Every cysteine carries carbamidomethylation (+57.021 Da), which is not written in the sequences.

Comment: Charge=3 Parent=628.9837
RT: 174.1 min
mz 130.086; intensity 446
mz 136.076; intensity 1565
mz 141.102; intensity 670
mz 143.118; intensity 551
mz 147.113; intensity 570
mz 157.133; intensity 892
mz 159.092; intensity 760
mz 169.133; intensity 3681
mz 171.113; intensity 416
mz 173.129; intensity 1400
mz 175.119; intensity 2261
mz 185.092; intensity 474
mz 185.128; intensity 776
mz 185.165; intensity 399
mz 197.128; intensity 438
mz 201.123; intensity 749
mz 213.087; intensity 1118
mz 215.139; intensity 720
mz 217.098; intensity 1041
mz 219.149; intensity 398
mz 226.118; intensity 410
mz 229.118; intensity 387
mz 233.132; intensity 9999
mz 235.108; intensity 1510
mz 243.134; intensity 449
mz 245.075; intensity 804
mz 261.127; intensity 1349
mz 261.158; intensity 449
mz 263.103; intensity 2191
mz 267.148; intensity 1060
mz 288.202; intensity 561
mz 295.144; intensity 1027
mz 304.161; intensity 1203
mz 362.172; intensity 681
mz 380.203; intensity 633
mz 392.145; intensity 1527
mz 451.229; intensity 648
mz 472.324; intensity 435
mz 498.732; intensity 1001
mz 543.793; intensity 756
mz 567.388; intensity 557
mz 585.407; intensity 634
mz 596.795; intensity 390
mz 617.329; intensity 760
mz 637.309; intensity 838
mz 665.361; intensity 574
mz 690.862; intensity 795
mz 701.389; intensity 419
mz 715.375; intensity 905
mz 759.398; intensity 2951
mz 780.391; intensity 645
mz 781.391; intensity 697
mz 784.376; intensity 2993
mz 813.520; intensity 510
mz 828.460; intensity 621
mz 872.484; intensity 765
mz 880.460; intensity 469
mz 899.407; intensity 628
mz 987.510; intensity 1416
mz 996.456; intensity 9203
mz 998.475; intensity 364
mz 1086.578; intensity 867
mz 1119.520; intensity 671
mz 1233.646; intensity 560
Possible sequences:
- FDELFFVDLPTKEER 99%
PTMs: none; Monoisotopic mass: 1883.9305 Da; Mass error: -0.7 ppm; Intensity explained: 25%; Backbone bonds with an ion: 10 of 14; Source protein: Uncharacterized AAA domain-containing protein ycf46 (Osc7112_4450, K9VMQ0); Protein positions: 390-404; Residues whose order the peaks leave open: F1-D2, P10-E13
Assignments:
175.119: y1
304.161: y2
759.398: y6
380.203: y6(2+)
872.484: y7
987.510: y8
1086.578: y9
543.793: y9(2+)
1233.646: y10
617.329: y10(2+)
690.862: y11(2+)
263.103: b2
392.145: b3
235.108: a2
362.172: FVD internal

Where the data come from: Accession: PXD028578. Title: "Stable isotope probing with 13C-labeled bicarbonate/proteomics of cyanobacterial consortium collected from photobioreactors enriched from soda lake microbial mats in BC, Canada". The specimen is from Phormidium sp. OSCR. Sample details: material: cell pellet; treatment: 13C-bicarbonate (2% 13C); setting: stirred photobioreactor, 16:8 h light:dark. Proteins were digested with trypsin. Fragmentation by HCD; spectra measured on Q Exactive.